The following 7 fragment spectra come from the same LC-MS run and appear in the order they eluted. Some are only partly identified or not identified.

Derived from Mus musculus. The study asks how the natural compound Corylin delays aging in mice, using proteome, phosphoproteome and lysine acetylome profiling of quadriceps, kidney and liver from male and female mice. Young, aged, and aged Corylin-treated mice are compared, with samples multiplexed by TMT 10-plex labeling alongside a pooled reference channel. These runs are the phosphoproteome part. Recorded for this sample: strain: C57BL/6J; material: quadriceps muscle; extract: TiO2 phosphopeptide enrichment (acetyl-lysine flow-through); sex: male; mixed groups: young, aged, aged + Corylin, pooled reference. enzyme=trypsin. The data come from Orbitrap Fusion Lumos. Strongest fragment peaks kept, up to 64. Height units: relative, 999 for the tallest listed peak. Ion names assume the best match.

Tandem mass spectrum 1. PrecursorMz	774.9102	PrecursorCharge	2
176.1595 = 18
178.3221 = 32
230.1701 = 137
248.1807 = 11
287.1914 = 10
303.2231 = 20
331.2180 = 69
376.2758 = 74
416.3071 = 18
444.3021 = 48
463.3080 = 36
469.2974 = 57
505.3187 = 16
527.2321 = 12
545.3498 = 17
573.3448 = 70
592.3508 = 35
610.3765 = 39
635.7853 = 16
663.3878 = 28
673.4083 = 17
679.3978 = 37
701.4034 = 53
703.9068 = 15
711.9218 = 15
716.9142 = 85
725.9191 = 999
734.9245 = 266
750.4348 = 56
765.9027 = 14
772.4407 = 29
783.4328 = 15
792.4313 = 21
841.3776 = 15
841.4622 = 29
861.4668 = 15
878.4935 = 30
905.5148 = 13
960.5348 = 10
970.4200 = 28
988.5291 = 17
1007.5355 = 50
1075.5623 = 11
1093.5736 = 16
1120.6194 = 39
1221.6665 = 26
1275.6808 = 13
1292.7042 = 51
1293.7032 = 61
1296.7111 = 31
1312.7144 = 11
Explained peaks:
m/z 230.1701: intact tag
m/z 303.2231: a1
m/z 331.2180: b1
m/z 376.2758: y1
m/z 416.3071: a2
m/z 444.3021: b2
m/z 463.3080: y2
m/z 545.3498: a3
m/z 573.3448: b3
m/z 610.3765: y3
m/z 673.4083: a4
m/z 679.3978: y4-H3PO4
m/z 701.4034: b4
m/z 725.9191: prec-H3PO4^2
m/z 750.4348: y5-H3PO4
m/z 765.9027: prec-H2O^2
m/z 772.4407: b5
m/z 841.4622: b6-H3PO4
m/z 878.4935: y6-H3PO4
m/z 988.5291: b7-H3PO4
m/z 1007.5355: y7-H3PO4
m/z 1075.5623: b8-H3PO4
m/z 1120.6194: y8-H3PO4
Candidate peptides:
1. [TMT6plex]-TIEQAS[Phospho]FSK[TMT6plex] - high, 99%
Modified residues: a TMT 6/10/11-plex tag on the N-terminus, phosphorylation on S6 and a TMT 6/10/11-plex tag on K9 | Molecular formula: C60[13C]8H112N13[15N]2O23P | Mass error: +3.6 ppm | Order not shown by the fragments: none

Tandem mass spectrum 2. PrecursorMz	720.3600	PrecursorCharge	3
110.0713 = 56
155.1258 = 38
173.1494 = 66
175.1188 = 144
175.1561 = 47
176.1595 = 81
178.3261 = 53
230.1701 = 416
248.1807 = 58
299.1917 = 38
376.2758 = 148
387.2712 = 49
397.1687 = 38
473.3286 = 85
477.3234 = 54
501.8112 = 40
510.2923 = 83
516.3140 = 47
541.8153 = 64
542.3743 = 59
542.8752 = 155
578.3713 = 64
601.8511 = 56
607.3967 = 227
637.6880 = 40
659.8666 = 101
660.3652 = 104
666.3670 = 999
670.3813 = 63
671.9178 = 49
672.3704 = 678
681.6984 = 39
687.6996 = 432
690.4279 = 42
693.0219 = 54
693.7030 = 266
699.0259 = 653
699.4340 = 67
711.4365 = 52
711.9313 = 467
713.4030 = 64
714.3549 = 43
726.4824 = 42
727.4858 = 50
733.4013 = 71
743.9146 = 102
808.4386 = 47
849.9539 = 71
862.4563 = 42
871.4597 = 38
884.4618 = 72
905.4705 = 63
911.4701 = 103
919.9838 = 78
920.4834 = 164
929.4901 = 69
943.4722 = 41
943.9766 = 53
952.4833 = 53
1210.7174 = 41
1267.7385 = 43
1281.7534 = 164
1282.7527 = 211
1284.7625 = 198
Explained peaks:
m/z 110.0713: immonium H
m/z 175.1188: y1
m/z 230.1701: intact tag
m/z 387.2712: y3
m/z 397.1687: b1
m/z 501.8112: y6^2
m/z 516.3140: y4
m/z 601.8511: y8^2
m/z 670.3813: y9^2
m/z 687.6996: prec-H3PO4^3
m/z 699.0259: prec-CH4SO^3
m/z 714.3549: prec-H2O^3
m/z 743.9146: y10^2
m/z 808.4386: y11^2
Candidate peptides:
1. [TMT6plex]-S[Phospho]M[Oxidation]EFHAEK[TMT6plex]EEIVR - fairly high, 90%
Modified residues: a TMT 6/10/11-plex tag on the N-terminus, phosphorylation on S1, oxidation on M2 and a TMT 6/10/11-plex tag on K8 | Molecular formula: C85[13C]8H150N21[15N]2O31PS | Mass error: +2.1 ppm | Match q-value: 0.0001 | Order not shown by the fragments: A6-E7, K8-E9, I11-V12

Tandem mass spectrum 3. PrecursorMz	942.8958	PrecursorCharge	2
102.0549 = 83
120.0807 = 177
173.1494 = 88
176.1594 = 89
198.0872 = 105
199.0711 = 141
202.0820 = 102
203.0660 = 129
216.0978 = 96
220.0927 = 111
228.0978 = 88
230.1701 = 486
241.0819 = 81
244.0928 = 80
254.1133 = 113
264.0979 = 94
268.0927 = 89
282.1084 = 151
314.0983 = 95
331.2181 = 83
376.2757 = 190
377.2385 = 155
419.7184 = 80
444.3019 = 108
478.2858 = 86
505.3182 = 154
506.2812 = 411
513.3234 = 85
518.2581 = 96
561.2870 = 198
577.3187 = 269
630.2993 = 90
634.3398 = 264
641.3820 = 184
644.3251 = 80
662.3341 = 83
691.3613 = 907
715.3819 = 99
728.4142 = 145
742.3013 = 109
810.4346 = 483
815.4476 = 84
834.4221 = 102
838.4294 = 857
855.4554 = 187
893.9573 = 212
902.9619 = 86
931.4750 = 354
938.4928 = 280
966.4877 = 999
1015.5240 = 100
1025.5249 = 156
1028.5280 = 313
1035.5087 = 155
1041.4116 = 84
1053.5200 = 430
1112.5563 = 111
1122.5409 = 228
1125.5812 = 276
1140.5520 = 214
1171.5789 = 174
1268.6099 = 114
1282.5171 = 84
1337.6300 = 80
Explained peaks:
m/z 102.0549: immonium E
m/z 120.0807: immonium F
m/z 198.0872: internal-QS-H2O
m/z 202.0820: y2-H2O
m/z 203.0660: y2-NH3
m/z 216.0978: internal-QS
m/z 220.0927: y2
m/z 230.1701: intact tag
m/z 244.0928: internal-EN
m/z 377.2385: b1
m/z 478.2858: a2
m/z 506.2812: b2
m/z 577.3187: b3
m/z 634.3398: b4
m/z 691.3613: b5
m/z 810.4346: a6
m/z 838.4294: b6
m/z 938.4928: a7
m/z 966.4877: b7
m/z 1025.5249: a8
m/z 1035.5087: b8-H2O
m/z 1053.5200: b8
m/z 1112.5563: a9
m/z 1122.5409: b9-H2O
m/z 1140.5520: b9
m/z 1268.6099: b10
m/z 1337.6300: b11-H3PO4
Candidate peptides:
1. [TMT6plex]-FEAGGFQSSQS[Phospho]TENS - medium, 75%
2. [TMT6plex]-FEAGGFQSSQST[Phospho]ENS - very low, 20%
These differ only in where the modification sits.

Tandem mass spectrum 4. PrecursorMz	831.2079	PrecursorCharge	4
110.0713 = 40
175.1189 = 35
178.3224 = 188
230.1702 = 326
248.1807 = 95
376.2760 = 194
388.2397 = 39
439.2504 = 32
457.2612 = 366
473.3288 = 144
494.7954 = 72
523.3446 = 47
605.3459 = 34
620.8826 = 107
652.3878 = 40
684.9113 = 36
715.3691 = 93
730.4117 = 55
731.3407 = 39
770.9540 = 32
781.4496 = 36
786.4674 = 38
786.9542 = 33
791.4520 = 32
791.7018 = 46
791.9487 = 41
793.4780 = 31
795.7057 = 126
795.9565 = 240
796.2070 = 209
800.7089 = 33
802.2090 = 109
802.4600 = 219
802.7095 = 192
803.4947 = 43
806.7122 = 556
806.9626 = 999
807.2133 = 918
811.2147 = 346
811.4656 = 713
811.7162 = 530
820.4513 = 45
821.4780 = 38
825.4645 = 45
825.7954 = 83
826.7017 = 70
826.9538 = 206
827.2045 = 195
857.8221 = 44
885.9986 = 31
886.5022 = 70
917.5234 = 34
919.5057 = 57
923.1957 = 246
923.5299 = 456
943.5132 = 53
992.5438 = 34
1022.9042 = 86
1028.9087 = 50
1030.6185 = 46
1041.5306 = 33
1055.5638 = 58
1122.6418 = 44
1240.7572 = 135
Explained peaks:
m/z 230.1702: intact tag
m/z 376.2760: y1
m/z 388.2397: b2
m/z 457.2612: b3-H3PO4
m/z 473.3288: y2
m/z 620.8826: y9^2
m/z 684.9113: y10^2
m/z 770.9540: y12^2
m/z 781.4496: y17^3
m/z 786.4674: y5-NH3
m/z 791.9487: b11-H3PO4^2
m/z 803.4947: y5
m/z 806.7122: prec-H3PO4^4
m/z 806.9626: prec-H3PO4^4 iso1
m/z 807.2133: prec-H3PO4^4 iso2
m/z 821.4780: y13^2
m/z 826.7017: prec-H2O^4
m/z 826.9538: prec-NH3^4
m/z 827.2045: prec-NH3^4 iso1
m/z 857.8221: y19^3
m/z 885.9986: y14^2
m/z 923.1957: y21^3
m/z 923.5299: y21^3 iso1
m/z 943.5132: y15^2
m/z 992.5438: b15-H3PO4^2
m/z 1030.6185: y7
m/z 1041.5306: b15^2
m/z 1240.7572: y9
Candidate peptides:
1. [TMT6plex]-GTS[Phospho]PVTQVK[TMT6plex]DETTAQPLNLSSRPK[TMT6plex] - fairly high, 95%
2. [TMT6plex]-GTSPVT[Phospho]QVK[TMT6plex]DETTAQPLNLSSRPK[TMT6plex] - very low, 5%
These differ only in where the modification sits.
Modified residues: a TMT 6/10/11-plex tag on the N-terminus, phosphorylation on S3, a TMT 6/10/11-plex tag on K9 and a TMT 6/10/11-plex tag on K24 | Molecular formula: C132[13C]12H245N35[15N]3O48P | Mass error: +2.3 ppm | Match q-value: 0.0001 | Order not shown by the fragments: G1-T2, P4-V5, T6-Q7, V8-K9, T13-A14, P16-L17, N18-L19, S20-R22

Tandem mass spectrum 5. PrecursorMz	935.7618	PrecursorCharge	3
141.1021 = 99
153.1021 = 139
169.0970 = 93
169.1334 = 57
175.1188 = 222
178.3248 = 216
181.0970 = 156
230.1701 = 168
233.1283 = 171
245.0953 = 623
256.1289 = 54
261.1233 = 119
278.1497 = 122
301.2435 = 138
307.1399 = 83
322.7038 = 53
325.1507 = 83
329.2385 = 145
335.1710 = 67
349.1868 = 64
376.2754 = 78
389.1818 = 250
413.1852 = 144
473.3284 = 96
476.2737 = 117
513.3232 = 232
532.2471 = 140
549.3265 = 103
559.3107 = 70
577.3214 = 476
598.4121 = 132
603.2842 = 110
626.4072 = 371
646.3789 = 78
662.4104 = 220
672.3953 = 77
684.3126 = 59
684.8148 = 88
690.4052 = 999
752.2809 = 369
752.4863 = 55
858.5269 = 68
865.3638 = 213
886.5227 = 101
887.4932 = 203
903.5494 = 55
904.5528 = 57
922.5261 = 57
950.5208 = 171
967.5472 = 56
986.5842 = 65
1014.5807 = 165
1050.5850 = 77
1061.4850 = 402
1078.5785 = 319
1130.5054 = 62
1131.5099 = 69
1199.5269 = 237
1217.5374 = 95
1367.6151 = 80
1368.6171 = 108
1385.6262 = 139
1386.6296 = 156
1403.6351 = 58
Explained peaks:
m/z 141.1021: internal-PA-CO
m/z 169.0970: internal-PA
m/z 175.1188: y1
m/z 230.1701: intact tag
m/z 233.1283: internal-PY-CO
m/z 245.0953: internal-PM[Oxidation]
m/z 256.1289: internal-PAS
m/z 261.1233: internal-PY
m/z 301.2435: a1
m/z 329.2385: b1
m/z 389.1818: internal-PYQ
m/z 413.1852: internal-PM[Oxidation]PA
m/z 476.2737: b2
m/z 513.3232: b3-CH4SO
m/z 532.2471: y5
m/z 549.3265: a3
m/z 559.3107: b3-H2O
m/z 577.3214: b3
m/z 603.2842: y6
m/z 626.4072: b4-CH4SO
m/z 662.4104: a4
m/z 672.3953: b4-H2O
m/z 690.4052: b4
m/z 752.2809: y7
m/z 865.3638: y8
m/z 886.5227: b6-CH4SO
m/z 922.5261: a6
m/z 950.5208: b6
m/z 1014.5807: b7-CH4SO
m/z 1050.5850: a7
m/z 1061.4850: y10
m/z 1078.5785: b7
m/z 1130.5054: y11-H3PO4
m/z 1131.5099: y11-H3PO4 iso1
m/z 1217.5374: y12-H3PO4
m/z 1385.6262: y14-H3PO4
m/z 1386.6296: y14-H3PO4 iso1
Candidate peptides:
1. [TMT6plex]-VM[Oxidation]TIPYQPM[Oxidation]PASS[Phospho]PVIC[Methylthio]AGGQDR - fairly high, 90%
2. [TMT6plex]-VM[Oxidation]TIPYQPM[Oxidation]PAS[Phospho]SPVIC[Methylthio]AGGQDR - very low, 5%
These differ only in where the modification sits.
Modified residues: a TMT 6/10/11-plex tag on the N-terminus, oxidation on M2, oxidation on M9, phosphorylation on S13 and methylthio (MMTS) blocking on C17 | Molecular formula: C113[13C]4H191N29[15N]O39PS4 | Mass error: +0.9 ppm | Order not shown by the fragments: P5-Y6, P8-S13, P14-V15, G19-D22

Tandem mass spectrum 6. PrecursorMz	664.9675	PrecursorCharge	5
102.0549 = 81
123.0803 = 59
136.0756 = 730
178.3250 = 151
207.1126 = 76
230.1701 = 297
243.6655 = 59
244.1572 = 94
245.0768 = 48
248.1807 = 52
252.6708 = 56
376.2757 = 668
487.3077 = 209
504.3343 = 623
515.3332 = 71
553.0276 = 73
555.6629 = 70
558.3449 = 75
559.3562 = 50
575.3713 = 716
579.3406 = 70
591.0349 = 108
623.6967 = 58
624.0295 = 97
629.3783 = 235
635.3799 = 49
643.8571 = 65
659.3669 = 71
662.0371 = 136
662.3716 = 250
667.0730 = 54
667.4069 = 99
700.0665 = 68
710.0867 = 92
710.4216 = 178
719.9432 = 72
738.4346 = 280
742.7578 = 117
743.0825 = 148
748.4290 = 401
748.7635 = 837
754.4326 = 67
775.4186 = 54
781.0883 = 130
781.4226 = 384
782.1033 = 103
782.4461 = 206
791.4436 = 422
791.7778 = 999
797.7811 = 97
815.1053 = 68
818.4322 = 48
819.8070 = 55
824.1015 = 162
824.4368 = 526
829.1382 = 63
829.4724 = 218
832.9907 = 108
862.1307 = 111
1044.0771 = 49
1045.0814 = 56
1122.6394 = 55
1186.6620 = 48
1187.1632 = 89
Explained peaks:
m/z 102.0549: immonium E
m/z 136.0756: immonium Y
m/z 230.1701: intact tag
m/z 244.1572: y2-NH3^2
m/z 252.6708: y2^2
m/z 376.2757: y1
m/z 487.3077: y2-NH3
m/z 504.3343: y2
m/z 558.3449: y3-NH3
m/z 575.3713: y3
m/z 623.6967: b10^3
m/z 624.0295: b10^3 iso1
m/z 662.0371: b11^3
m/z 662.3716: b11^3 iso1
m/z 738.4346: y4
m/z 781.0883: b14^3
m/z 824.1015: b15^3
m/z 1186.6620: b15-H3PO4^2
m/z 1187.1632: b15-H3PO4^2 iso1
Candidate peptides:
1. [TMT6plex]-SVTK[TMT6plex]LEK[TMT6plex]S[Phospho]IDDLEDELYAQK[TMT6plex] - very low, 35%
2. [TMT6plex]-SVT[Phospho]K[TMT6plex]LEK[TMT6plex]SIDDLEDELYAQK[TMT6plex] - very low, 25%
3. [TMT6plex]-S[Phospho]VTK[TMT6plex]LEK[TMT6plex]SIDDLEDELYAQK[TMT6plex] - very low, 25%
These differ only in where the modification sits.

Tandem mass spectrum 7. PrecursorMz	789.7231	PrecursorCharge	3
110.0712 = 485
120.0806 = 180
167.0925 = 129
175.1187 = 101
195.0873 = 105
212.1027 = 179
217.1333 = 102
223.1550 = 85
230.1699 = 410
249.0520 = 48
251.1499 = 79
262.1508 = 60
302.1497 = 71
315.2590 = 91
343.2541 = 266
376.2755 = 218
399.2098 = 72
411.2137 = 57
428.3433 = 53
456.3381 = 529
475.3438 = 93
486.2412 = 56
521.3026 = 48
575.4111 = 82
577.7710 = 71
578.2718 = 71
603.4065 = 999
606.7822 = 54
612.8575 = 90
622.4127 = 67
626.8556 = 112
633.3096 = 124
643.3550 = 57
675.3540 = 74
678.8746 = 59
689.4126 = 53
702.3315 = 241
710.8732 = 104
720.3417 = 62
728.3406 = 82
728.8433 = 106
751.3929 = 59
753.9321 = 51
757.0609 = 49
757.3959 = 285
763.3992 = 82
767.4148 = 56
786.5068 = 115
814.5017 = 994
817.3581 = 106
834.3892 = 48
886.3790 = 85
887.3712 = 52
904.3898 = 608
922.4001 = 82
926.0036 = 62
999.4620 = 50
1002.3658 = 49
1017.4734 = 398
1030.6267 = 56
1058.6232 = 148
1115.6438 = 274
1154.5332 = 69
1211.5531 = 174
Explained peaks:
m/z 110.0712: immonium H
m/z 120.0806: immonium F
m/z 167.0925: internal-GH-CO
m/z 175.1187: y1
m/z 195.0873: internal-GH
m/z 212.1027: internal-PN
m/z 223.1550: internal-HL-CO
m/z 230.1699: intact tag
m/z 251.1499: internal-HL
m/z 262.1508: y2
m/z 302.1497: internal-PFG
m/z 315.2590: a1
m/z 343.2541: b1
m/z 399.2098: y3
m/z 428.3433: a2
m/z 456.3381: b2
m/z 486.2412: y4
m/z 575.4111: a3
m/z 577.7710: y10-H3PO4^2
m/z 578.2718: y10-H3PO4^2 iso1
m/z 603.4065: b3
m/z 626.8556: b9^2
m/z 633.3096: y5
m/z 702.3315: y6-H3PO4
m/z 728.3406: y13-H3PO4^2
m/z 728.8433: y13-H3PO4^2 iso1
m/z 757.0609: prec-H3PO4^3
m/z 786.5068: a5
m/z 814.5017: b5
m/z 817.3581: y7-H3PO4
m/z 904.3898: y8-H3PO4
m/z 1002.3658: y8
m/z 1017.4734: y9-H3PO4
m/z 1030.6267: a7
m/z 1058.6232: b7
m/z 1115.6438: b8
m/z 1154.5332: y10-H3PO4
m/z 1211.5531: y11-H3PO4
Candidate peptides:
1. [TMT6plex]-LIFPNPFGHLSDS[Phospho]FSHSR - fairly high, 95%
Modified residues: a TMT 6/10/11-plex tag on the N-terminus and phosphorylation on S13 | Molecular formula: C103[13C]4H157N27[15N]O31P | Mass error: +2.7 ppm | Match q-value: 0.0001 | Order not shown by the fragments: P4-N5, P6-F7, S11-S13